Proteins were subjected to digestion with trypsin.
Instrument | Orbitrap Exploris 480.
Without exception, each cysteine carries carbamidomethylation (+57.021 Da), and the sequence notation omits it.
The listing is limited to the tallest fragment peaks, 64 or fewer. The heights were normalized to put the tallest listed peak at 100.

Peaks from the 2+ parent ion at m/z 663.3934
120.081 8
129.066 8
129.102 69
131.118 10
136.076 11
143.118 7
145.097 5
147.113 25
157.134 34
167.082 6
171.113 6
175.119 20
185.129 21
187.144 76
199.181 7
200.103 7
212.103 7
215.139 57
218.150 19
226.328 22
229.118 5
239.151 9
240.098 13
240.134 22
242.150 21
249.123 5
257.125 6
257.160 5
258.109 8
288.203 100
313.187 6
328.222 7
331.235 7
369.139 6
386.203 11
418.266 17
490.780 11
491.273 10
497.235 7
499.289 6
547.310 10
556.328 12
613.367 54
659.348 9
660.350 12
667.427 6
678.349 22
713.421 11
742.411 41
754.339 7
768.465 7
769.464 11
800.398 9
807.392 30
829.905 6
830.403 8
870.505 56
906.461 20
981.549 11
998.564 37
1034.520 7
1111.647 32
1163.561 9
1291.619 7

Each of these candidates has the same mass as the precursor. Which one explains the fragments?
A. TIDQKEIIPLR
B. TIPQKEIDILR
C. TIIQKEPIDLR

Choice C, TIIQKEPIDLR. Counting the matched b and y ions gives 5 for A, 5 for B and 11 for C.

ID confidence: 99%
Identified fragments: 175.119 y1+, 187.144 a2+, 215.139 b2+, 229.118 int(ID), 242.150 int(IQ), 257.160 int(QK), 288.203 y2+, 328.222 b3+, 386.203 y3-NH3+, 490.780 y8-H2O++, 491.273 y8-NH3++, 499.289 y4-NH3+, 556.328 y9++, 613.367 y5+, 713.421 b6+, 742.411 y6+, 870.505 y7+, 998.564 y8+, 1111.647 y9+
Probably mixed in: LAQQEKQEQVEMESLAK, charge 3, m/z 663.67; its peaks: 147.113 y1+, 185.129 b2+, 218.150 y2+, 313.187 b3+, 331.235 y3+, 418.266 y4+, 547.310 y5+, 678.349 y6+, 807.392 y7+, 906.461 y8+, 1034.520 y9+, 1163.561 y10+, 1291.619 y11+